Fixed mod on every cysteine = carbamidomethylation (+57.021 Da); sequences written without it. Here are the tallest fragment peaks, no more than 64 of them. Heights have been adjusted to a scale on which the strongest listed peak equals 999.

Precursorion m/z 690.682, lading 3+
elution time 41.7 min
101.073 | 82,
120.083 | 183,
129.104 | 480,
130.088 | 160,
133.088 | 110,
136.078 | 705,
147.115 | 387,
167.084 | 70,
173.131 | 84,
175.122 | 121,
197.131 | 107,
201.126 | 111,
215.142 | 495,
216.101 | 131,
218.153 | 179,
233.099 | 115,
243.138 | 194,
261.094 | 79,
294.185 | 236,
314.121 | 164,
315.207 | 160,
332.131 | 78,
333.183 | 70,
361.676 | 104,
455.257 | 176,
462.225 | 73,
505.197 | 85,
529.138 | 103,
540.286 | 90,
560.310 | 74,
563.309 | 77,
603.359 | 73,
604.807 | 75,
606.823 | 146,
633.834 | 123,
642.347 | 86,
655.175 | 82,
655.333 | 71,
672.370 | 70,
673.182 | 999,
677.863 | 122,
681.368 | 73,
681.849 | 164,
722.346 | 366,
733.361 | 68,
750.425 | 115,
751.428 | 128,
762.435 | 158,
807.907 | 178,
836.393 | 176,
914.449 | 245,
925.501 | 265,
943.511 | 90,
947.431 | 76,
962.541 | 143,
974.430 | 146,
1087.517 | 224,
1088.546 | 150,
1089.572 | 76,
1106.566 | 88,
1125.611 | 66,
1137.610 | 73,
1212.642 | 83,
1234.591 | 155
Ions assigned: Imm-Q 101.07; y(1)-H2O+ 129.10; y(1)-NH3+ 130.09; Imm-Y 136.08; y(1)+ 147.12; y(2)-NH3+ 201.13; a(2)+ 215.14; y(2)+ 218.15; b(2)+ 243.14; y(3)+ 333.18; y(6)++ 361.68; y(4)+ 462.23; internal PYED 505.20; y(6)+ 722.35; b(7)-H2O+ 762.44; y(7)+ 836.39; y(15)++ 914.45; b(8)-H2O+ 925.50; b(8)+ 943.51; y(8)-NH3+ 947.43
Matches:
- EIGIRPNYYQNPYEDAK (confidence 99%)
Mods: none; Cleavages seen: 8 of 16; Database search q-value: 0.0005; Protein's organism: Carnobacterium divergens; Observed mass: 2069.024 Da; Residues the ladder does not order: E1-I2, G3-Y8, Y9-Q10, P12-Y13

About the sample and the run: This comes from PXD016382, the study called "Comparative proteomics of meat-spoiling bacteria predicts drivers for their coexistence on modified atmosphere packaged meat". Sample details: material: bacterial cells; medium: meat simulation medium; time: exponential growth phase. Protease: trypsin. How were the spectra acquired? On Q Exactive HF-X, using HCD.